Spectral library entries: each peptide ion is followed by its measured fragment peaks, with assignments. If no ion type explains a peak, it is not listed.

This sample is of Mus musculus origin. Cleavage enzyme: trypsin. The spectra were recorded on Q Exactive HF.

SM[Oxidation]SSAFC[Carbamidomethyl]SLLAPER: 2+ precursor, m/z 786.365
102.055 / 508 = immonium E
120.081 / 999 = immonium F
175.119 / 805 = y1
235.074 / 284 = b2
401.212 / 991 = y3
472.250 / 568 = y4
585.334 / 735 = y5
945.478 / 719 = y8
1092.548 / 705 = y9
1163.582 / 292 = y10
1337.640 / 732 = y12
Posterior probability: 99%

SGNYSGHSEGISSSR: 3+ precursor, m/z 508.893
102.055 / 650 = immonium E
110.072 / 441 = immonium H
117.066 / 494 = a2
136.076 / 346 = immonium Y
145.061 / 798 = b2
175.119 / 491 = y1
195.087 / 106 = internal-GH
259.104 / 299 = b3
262.151 / 110 = y2
282.120 / 119 = internal-SGH
349.183 / 239 = y3
436.214 / 999 = y4
480.231 / 405 = y9++
543.251 / 342 = y11-H2O++
552.258 / 635 = y11++
606.321 / 587 = y6
624.781 / 249 = y12-H2O++
633.791 / 415 = y12++
682.296 / 244 = y13-NH3++
690.807 / 117 = y13++
691.308 / 141 = y13++ isotope
710.804 / 263 = y14-NH3++
719.319 / 320 = y14++
735.360 / 391 = y7
822.395 / 910 = y8
Posterior probability: 99%